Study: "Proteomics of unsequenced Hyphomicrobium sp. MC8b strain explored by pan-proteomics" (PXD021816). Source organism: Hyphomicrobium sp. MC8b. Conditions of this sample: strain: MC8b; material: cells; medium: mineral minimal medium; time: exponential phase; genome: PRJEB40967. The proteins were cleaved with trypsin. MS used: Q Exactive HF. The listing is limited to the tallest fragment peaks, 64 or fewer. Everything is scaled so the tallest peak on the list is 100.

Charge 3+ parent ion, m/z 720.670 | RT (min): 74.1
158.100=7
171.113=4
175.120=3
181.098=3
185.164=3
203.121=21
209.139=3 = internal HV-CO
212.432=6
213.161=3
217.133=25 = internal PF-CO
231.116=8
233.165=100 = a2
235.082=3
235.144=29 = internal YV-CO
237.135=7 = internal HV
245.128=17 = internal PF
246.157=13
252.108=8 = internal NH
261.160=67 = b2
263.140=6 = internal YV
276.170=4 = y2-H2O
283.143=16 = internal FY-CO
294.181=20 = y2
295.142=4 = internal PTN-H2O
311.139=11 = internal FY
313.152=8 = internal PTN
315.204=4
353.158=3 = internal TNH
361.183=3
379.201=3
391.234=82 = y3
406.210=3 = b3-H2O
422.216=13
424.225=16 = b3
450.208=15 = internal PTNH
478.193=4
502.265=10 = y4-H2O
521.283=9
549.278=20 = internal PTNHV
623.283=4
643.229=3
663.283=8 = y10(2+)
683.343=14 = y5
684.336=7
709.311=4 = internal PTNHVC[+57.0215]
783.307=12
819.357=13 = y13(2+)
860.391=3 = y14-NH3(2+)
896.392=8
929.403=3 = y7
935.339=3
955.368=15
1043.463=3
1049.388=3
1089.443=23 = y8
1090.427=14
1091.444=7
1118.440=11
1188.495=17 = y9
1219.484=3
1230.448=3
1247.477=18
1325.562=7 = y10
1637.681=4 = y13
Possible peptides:
1) LFYVPTNHVC[+57.0215]MDYEPFK 99%
Mods: carbamidomethylation on C10
Bonds covered: 10 of 16
Observed mass: 2158.988 Da
Order taken from the database: L1-F2, P5-N7, M11-D12, Y13-E14, F16-K17